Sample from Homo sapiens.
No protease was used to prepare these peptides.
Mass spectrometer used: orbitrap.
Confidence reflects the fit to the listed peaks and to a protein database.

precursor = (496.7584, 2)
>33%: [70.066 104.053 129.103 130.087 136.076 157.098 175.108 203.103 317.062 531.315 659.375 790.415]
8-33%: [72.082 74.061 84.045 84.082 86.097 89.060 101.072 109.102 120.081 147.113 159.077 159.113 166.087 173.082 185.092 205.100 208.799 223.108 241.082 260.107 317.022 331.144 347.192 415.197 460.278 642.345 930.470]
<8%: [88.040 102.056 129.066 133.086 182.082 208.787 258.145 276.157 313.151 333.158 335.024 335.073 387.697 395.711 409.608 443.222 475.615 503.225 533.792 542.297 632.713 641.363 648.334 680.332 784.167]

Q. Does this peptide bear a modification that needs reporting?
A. Nope.

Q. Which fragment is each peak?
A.
147.113	y1
276.157	y2
347.192	y3
460.278	y4
531.315	y5
659.375	y6
790.415	y7
395.711	y7++
203.103	b2
129.103	y1-H2O
130.087	y1-NH3
258.145	y2-H2O
641.363	y6-H2O
642.345	y6-NH3
185.092	b2-H2O
74.061	a1
175.108	a2
260.107	internal MQ
331.144	internal MQA
84.045	immonium E-H2O
84.082	immonium K-NH3
86.097	immonium L/I
101.072	immonium Q
102.056	immonium E
104.053	immonium M

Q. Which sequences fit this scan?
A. {"TTMQALAEK": 0.99}

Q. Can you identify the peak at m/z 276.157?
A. m/z 276.157 is identified as y2, representing the last 2 residues (EK), charge 1+.

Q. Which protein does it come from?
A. Centrosomal protein of 57 kDa (CEP57, Q86XR8), residues 200 to 208.

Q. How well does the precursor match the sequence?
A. The error is +1.4 ppm relative to the theoretical m/z of 496.7577.

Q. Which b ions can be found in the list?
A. b2.